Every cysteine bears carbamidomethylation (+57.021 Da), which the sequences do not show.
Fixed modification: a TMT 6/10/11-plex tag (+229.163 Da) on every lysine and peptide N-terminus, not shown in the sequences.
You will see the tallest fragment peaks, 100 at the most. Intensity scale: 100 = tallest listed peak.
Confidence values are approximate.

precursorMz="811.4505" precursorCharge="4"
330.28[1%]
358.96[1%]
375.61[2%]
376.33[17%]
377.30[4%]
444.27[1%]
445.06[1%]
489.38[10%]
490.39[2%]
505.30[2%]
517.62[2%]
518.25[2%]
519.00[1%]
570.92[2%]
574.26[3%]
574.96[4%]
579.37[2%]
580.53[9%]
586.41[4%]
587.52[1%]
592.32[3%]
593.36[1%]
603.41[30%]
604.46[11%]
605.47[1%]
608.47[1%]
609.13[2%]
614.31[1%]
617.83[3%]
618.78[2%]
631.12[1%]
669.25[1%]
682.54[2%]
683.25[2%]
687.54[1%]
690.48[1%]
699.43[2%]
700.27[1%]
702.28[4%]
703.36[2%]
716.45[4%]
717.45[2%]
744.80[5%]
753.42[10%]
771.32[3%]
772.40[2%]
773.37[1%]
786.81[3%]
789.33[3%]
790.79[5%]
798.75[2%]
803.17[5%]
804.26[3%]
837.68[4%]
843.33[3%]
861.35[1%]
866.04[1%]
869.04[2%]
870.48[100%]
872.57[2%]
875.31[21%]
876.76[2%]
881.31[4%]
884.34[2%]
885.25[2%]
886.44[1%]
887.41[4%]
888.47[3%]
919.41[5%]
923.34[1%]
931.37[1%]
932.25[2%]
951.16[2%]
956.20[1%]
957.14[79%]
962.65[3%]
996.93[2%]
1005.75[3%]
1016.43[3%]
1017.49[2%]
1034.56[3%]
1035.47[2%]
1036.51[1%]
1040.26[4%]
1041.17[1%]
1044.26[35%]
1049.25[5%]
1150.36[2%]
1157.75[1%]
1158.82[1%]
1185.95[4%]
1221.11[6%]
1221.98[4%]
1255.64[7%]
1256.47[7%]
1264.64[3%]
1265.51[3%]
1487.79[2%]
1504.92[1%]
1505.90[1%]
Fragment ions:
ion	m/z
y1 +K	376.33
y3 +NI	603.41
y4 +I	716.45
b6	887.41
b7 +F	1034.56
b7-H2O	1016.43
y2 or b2	489.38
b11²⁺ or b6-NH3	870.48
y1 iso1	377.30
y3 iso1	604.46
y4 iso1	717.45
b7 iso1	1035.47
Shortlist:
* QMPTAEFISFKPSYPDAASINIK: 99%
Modified residues: only the fixed ones
Monoisotopic mass: 3241.7666 Da
Precursor error: +2.0 ppm
Explained intensity: 35%
Bonds covered: 5 of 22
From protein: Dipeptidyl aminopeptidase B (PAPYR_5203, A0ABQ8UI67)
Protein positions: 536-558
Species: Paratrimastix pyriformis
Observed mass: 3241.773 Da
Order taken from the database: Q1-E6, I8-S19, N21-I22

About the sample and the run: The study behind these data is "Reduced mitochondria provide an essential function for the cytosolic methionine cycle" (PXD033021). The sample analysed here came from Paratrimastix pyriformis. Experimental condition: material: cells; tmt channels: differential centrifugation subcellular fractions (LOPIT). Digest: trypsin. MS2 spectra: CID, acquired on Orbitrap Fusion. Expect fragment mass errors of up to 0.5 m/z.